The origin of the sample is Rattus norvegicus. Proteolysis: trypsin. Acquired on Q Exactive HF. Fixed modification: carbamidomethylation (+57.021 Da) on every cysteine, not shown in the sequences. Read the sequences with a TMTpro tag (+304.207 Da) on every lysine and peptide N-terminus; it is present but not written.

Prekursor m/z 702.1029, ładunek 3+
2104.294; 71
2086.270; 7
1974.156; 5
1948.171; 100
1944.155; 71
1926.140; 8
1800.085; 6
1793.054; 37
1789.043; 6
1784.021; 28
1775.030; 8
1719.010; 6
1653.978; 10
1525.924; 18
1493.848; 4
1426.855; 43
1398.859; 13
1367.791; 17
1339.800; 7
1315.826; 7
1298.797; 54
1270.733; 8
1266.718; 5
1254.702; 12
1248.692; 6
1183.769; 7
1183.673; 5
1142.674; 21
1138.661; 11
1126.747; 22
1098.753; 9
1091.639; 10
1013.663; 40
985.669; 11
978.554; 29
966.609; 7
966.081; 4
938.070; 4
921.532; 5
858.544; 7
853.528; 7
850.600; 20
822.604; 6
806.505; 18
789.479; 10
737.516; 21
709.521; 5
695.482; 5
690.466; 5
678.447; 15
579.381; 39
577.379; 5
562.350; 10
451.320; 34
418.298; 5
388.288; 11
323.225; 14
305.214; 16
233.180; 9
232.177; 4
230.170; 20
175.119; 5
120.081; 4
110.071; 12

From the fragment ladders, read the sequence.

Since the precursor at m/z 702.1029 has charge 3+, its neutral mass is 2103.287 Da.

The y series is read from the C-terminus and starts from water plus a proton (19.018):
y1 451.320: +432.302 = K(+304.21)
y2 579.381: +128.061 = Q
y3 678.447: +99.066 = V
y4 806.505: +128.058 = Q
y5 921.532: +115.027 = D
y6 978.554: +57.022 = G
y7 1091.639: +113.085 = L/I
y8 1254.702: +163.063 = Y
y9 1367.791: +113.089 = L/I
From: last y ion; to: whole peptide (MH+); difference: 736.50 = K(+304.21) with the terminal +304.21

b fragments, read from the N-terminus, starting with one proton (1.007):
b1 737.516: +736.509 = K(+304.21) with the terminal +304.21
b2 850.600: +113.084 = L/I
b3 1013.663: +163.063 = Y
b4 1126.747: +113.084 = L/I
b5 1183.769: +57.022 = G
b6 1298.797: +115.028 = D
b7 1426.855: +128.058 = Q
b8 1525.924: +99.069 = V
b9 1653.978: +128.054 = Q
From the last b ion up to MH+ less water: 432.31 = K(+304.21)

The match is the peptide KIYIGDQVQK. Its calculated mass is 2103.287 Da. The mass differences alone cannot distinguish L from I.

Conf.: 99%
Fragment ions: precursor+ 2104.294, b(6)+ 1298.797, b(7)+ 1426.855, b(3)+ 1013.663, y(2)+ 579.381, y(1)+ 451.320, y(6)+ 978.554, b(4)+ 1126.747, b(1)+ 737.516, b(2)+ 850.600, b(8)+ 1525.924, y(4)+ 806.505, y(9)+ 1367.791, cleaved tag 305.214, y(3)+ 678.447, a(7)+ 1398.859, y(8)+ 1254.702, a(3)+ 985.669, b(9)+ 1653.978, y(2)-NH3+ 562.350, y(7)+ 1091.639, y(4)-NH3+ 789.479, a(4)+ 1098.753, b(5)+ 1183.769, a(2)+ 822.604, y(5)+ 921.532, a(1)+ 709.521